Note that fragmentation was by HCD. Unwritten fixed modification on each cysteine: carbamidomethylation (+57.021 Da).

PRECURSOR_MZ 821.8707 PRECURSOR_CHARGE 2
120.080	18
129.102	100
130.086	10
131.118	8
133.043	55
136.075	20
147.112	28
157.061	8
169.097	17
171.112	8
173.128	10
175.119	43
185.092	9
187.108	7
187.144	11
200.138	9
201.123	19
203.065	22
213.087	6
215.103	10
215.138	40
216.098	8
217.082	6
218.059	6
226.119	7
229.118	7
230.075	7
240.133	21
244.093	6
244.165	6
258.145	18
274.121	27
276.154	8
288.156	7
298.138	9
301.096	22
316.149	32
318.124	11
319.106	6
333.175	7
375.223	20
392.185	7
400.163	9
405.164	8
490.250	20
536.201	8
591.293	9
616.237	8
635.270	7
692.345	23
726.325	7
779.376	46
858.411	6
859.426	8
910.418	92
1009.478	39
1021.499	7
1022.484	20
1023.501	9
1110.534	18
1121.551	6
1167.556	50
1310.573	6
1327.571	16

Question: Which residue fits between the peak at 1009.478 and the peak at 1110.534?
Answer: gap=101.056; residue=threonine (T); residue mass=101.048

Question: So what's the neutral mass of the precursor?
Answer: It comes to 1641.727 Da, via (m/z − 1.00728) × 2.

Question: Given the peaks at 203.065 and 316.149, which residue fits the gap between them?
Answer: Delta = 113.084; match: leucine or isoleucine (L/I) (residue mass 113.084).

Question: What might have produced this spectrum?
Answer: SDLCGTVMSTTDVEK 0.99

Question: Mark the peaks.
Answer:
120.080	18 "unknown"
129.102	100 "y1-H2O"
130.086	10 "y1-NH3"
131.118	8 "unknown"
133.043	55 "Imm-C(cam)"
136.075	20 "unknown"
147.112	28 "y1"
157.061	8 "unknown"
169.097	17 "unknown"
171.112	8 "unknown"
173.128	10 "int. TV-CO"
175.119	43 "unknown"
185.092	9 "unknown"
187.108	7 "int. DV-CO"
187.144	11 "unknown"
200.138	9 "unknown"
201.123	19 "int. TV"
203.065	22 "b2"
213.087	6 "unknown"
215.103	10 "int. DV"
215.138	40 "unknown"
216.098	8 "unknown"
217.082	6 "int. TD"
218.059	6 "int. CG"
226.119	7 "unknown"
229.118	7 "int. DL"
230.075	7 "unknown"
240.133	21 "unknown"
244.093	6 "unknown"
244.165	6 "unknown"
258.145	18 "y2-H2O"
274.121	27 "int. LC"
276.154	8 "y2"
288.156	7 "a3"
298.138	9 "b3-H2O"
301.096	22 "int. CGT-H2O"
316.149	32 "b3"
318.124	11 "unknown"
319.106	6 "int. CGT"
333.175	7 "unknown"
375.223	20 "y3"
392.185	7 "unknown"
400.163	9 "unknown"
405.164	8 "int. STTD"
490.250	20 "y4"
536.201	8 "unknown"
591.293	9 "y5"
616.237	8 "b6-H2O"
635.270	7 "unknown"
692.345	23 "y6"
726.325	7 "unknown"
779.376	46 "y7"
858.411	6 "unknown"
859.426	8 "unknown"
910.418	92 "y8"
1009.478	39 "y9"
1021.499	7 "unknown"
1022.484	20 "unknown"
1023.501	9 "unknown"
1110.534	18 "y10"
1121.551	6 "unknown"
1167.556	50 "y11"
1310.573	6 "y12-NH3"
1327.571	16 "y12"